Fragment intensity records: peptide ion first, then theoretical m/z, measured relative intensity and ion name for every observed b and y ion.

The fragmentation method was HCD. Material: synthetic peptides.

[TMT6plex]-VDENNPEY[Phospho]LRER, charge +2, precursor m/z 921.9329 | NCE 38
[175.12 330] y1
[304.16 170] y2
[329.24 350] b1
[444.27 999] b2
[460.26 60] y3
[521.74 60] y7(2+)
[573.31 220] b3
[687.35 230] b4
[700.30 50] y10(2+)
[757.82 50] y11(2+)
[770.36 50] b10(2+)
[801.39 420] b5
[816.38 140] y5
[834.88 180] b11(2+)
[1027.49 150] b7
[1042.47 230] y7
[1156.51 80] y8
[1270.52 90] b8
[1399.60 70] y10
[1668.75 40] b11

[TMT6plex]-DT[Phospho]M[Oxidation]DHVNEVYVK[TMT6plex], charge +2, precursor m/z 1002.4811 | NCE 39
[345.20 430] b1
[376.28 999] y1
[475.34 470] y2
[526.21 80] b2
[569.73 40] b7(2+)
[634.25 50] b8(2+)
[638.41 779] y3
[737.48 340] y4
[788.27 50] b4
[866.52 150] y5
[980.56 440] y6
[1079.63 200] y7
[1216.69 260] y8
[1331.72 50] y9

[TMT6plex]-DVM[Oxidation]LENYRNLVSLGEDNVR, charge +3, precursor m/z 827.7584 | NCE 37
[175.12 659] y1
[274.19 90] y2
[345.20 509] b1
[388.23 999] y3
[444.27 240] b2
[503.26 230] y4
[591.30 110] b3
[632.30 30] y5
[633.82 60] b8(2+)
[686.37 50] y12(2+)
[689.32 220] y6
[690.84 50] b9(2+)
[704.39 60] b4
[747.38 60] b10(2+)
[767.90 50] y13(2+)
[796.92 50] b11(2+)
[802.41 130] y7
[824.92 290] y14(2+)
[833.43 80] b5
[840.43 50] b12(2+)
[889.44 509] y8
[945.99 110] y16(2+)
[947.47 40] b6
[988.51 250] y9
[1047.52 70] b16(2+)
[1101.59 90] y10
[1104.54 40] b17(2+)
[1215.63 130] y11

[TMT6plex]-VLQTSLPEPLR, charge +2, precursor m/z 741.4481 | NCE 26
[175.12 380] y1
[288.20 10] y2
[329.24 689] b1
[385.26 999] y3
[442.32 380] b2
[514.30 20] y4
[570.38 290] b3
[611.35 310] y5
[671.43 150] b4
[724.44 90] y6
[758.46 210] b5
[811.47 180] y7
[871.55 549] b6
[912.51 300] y8
[1040.57 340] y9
[1097.64 749] b8
[1153.66 689] y10
[1307.78 160] b10

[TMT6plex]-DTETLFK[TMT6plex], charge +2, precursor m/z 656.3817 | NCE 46
[345.20 999] b1
[376.28 559] y1
[446.24 320] b2
[523.34 450] y2
[575.29 779] b3
[636.43 130] y3
[676.34 629] b4
[737.48 80] y4
[789.42 190] b5
[936.49 40] b6
[967.57 30] y6

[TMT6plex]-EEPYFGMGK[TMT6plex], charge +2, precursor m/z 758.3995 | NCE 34
[359.21 659] b1
[376.28 350] y1
[433.30 380] y2
[488.26 999] b2
[514.78 20] y7(2+)
[564.34 170] y3
[585.31 100] b3
[621.36 509] y4
[748.37 210] b4
[768.43 320] y5
[895.44 140] b5
[931.49 100] y6
[952.46 110] b6
[1028.54 659] y7
[1083.50 50] b7
[1157.59 120] y8